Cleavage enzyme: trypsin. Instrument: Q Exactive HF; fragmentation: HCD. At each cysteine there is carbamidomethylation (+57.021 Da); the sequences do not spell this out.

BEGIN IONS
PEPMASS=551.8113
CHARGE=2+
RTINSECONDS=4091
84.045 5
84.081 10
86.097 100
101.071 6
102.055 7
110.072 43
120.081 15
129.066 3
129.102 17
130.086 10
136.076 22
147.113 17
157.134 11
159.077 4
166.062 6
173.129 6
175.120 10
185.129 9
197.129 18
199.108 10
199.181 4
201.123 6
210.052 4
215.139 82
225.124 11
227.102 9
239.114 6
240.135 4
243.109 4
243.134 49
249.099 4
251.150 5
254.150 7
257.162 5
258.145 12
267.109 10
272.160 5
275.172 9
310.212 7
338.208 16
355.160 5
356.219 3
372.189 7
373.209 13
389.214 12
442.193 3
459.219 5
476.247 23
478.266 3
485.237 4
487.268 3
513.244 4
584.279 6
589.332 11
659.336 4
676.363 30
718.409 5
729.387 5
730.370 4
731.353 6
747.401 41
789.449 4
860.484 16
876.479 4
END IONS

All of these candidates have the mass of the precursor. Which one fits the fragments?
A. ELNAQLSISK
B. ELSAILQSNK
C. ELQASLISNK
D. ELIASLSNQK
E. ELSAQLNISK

D = ELIASLSNQK. Matched b and y ion counts: 4 for A, 5 for B, 3 for C, 10 for D and 3 for E.

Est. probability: 99%
Assignments: 147.113 (y1+), 275.172 (y2+), 389.214 (y3+), 476.247 (y4+), 589.332 (y5+), 676.363 (y6+), 747.401 (y7+), 860.484 (y8+), 243.134 (b2+), 356.219 (b3+), 129.102 (y1-H2O+), 130.086 (y1-NH3+), 257.162 (y2-H2O+), 258.145 (y2-NH3+), 372.189 (y3-NH3+), 459.219 (y4-NH3+), 659.336 (y6-NH3+), 729.387 (y7-H2O+), 730.370 (y7-NH3+), 225.124 (b2-H2O+), 338.208 (b3-H2O+), 102.055 (a1+), 215.139 (a2+), 157.134 (int. IA-CO), 159.077 (int. AS), 173.129 (int. SL-CO), 185.129 (int. IA), 201.123 (int. SL), 243.109 (int. NQ), 254.150 (int. IAS-H2O), 272.160 (int. IAS), 84.045 (imm. E-H2O), 84.081 (imm. K-NH3), 86.097 (imm. L/I), 101.071 (imm. Q)
Probably co-isolated: HEFVAFPEK/2 at m/z 552.28, with 267.109 (b2+), 373.209 (y3+), 513.244 (b4+), 584.279 (b5+), 731.353 (b6+)